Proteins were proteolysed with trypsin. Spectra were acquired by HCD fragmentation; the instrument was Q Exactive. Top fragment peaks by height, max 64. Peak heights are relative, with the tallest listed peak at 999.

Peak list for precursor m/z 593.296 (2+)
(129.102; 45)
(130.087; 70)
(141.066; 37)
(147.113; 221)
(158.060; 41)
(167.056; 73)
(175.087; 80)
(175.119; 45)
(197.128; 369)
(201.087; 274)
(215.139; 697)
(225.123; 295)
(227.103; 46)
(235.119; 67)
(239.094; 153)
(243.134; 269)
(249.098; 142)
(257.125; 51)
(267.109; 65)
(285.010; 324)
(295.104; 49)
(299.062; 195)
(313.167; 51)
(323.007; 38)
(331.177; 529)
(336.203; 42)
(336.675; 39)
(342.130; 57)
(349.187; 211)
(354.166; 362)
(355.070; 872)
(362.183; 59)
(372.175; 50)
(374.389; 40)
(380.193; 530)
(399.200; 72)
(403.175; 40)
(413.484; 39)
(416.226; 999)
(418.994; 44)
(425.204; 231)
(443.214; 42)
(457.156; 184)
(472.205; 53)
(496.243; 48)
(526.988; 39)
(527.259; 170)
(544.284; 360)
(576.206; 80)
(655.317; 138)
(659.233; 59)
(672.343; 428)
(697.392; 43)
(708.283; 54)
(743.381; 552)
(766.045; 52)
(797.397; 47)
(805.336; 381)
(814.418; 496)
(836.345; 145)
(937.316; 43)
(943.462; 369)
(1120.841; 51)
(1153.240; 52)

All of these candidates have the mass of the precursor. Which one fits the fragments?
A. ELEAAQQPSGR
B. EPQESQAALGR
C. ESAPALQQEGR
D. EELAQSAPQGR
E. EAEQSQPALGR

A, namely ELEAAQQPSGR. The b and y ions that match come to 11 for A, 3 for B, 1 for C, 5 for D and 2 for E.

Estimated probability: 99%
Labelled peaks:
y1: 175.119
y4: 416.226
y5: 544.284
y6: 672.343
y6++: 336.675
y7: 743.381
y8: 814.418
y9: 943.462
b2: 243.134
b3: 372.175
b4: 443.214
y4-NH3: 399.200
y5-NH3: 527.259
y6-NH3: 655.317
y8-NH3: 797.397
b2-H2O: 225.123
b3-H2O: 354.166
b4-H2O: 425.204
b5-H2O: 496.243
a2: 215.139
int. EA: 201.087
int. QQ: 257.125